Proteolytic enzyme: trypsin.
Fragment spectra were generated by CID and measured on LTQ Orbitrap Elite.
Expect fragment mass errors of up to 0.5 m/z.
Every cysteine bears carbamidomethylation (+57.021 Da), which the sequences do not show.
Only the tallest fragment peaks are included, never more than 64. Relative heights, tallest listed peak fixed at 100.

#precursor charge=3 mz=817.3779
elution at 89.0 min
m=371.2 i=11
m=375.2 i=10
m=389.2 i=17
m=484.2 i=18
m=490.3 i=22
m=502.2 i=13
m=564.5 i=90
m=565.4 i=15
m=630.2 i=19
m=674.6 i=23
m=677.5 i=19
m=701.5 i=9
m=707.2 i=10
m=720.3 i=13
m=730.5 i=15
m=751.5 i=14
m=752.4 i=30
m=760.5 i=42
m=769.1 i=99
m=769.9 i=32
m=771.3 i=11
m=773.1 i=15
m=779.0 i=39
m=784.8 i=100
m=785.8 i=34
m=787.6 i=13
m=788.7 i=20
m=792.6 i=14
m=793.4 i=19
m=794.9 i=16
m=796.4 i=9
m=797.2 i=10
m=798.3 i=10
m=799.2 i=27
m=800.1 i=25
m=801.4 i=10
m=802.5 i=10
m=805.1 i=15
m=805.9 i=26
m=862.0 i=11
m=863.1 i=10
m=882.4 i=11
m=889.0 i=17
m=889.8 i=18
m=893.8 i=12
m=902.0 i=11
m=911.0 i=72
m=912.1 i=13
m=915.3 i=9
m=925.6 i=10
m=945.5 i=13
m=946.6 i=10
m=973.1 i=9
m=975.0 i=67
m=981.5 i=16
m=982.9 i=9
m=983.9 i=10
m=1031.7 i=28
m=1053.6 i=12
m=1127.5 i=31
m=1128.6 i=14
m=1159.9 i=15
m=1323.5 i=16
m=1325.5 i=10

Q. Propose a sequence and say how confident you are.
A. EQMIQGQDS(ph)PEPDQLLATLEK
Match confidence: firm

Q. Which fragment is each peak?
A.
- b_3-H2O or y_3-H2O, 371.2
- y_3 or b_3, 389.2
- b_4-H2O, 484.2
- y_4, 490.3
- b_4, 502.2
- y_10^2, 564.5
- b_5, 630.2
- y_6, 674.6
- y_12^2, 677.5
- y_13^2, 760.5
- precursor-H3PO4^3, 784.8
- y_7, 787.6
- b_7-NH3, 798.3
- y_16-H3PO4^2, 862.0
- y_15^2, 882.4
- b_15^2, 889.0
- y_16^2, 911.0
- b_16^2, 945.5
- y_17^2, 975.0
- y_18^2 or b_18^2, 1031.7
- y_10, 1127.5
- y_10 isotope, 1128.6
- b_11, 1323.5

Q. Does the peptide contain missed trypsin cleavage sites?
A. Missed sites: 0.

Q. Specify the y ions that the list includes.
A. y4, y6, y7, y10, y12, y13, y15, y16 and y17.